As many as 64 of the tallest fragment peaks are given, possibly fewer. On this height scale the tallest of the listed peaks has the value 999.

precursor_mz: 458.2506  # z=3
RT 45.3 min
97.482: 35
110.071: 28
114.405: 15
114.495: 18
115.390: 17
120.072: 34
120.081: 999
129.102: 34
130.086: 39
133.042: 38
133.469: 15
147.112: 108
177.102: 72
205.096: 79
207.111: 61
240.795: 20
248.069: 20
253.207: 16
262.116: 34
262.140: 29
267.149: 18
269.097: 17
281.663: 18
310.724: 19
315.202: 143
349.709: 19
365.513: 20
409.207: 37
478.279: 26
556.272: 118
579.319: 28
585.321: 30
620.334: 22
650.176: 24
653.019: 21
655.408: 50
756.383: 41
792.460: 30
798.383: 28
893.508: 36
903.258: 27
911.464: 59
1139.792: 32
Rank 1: FGGFATHVQLPAK
Estimated probability: 99%
Next best: none close
Mods: none; Formula: C65H97N17O16; Monoisotopic mass: 1371.7299 Da; Precursor error: +0.0 ppm; Share of listed intensity explained: 66%; Stretches of unproven order: F1-G2, F4-A5, Q9-L10, P11-A12
Labelled peaks:
imm H	110.071
imm F	120.081
y1-H2O	129.102
y1-NH3	130.086
y1	147.112
a2	177.102
b2	205.096
b3	262.116
y3	315.202
b8++	409.207
y6	655.408
y7	792.460
y8	893.508

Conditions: Organism of origin: Paramecium tetraurelia. Protease used: trypsin. Acquisition was done on timsTOF Pro 2.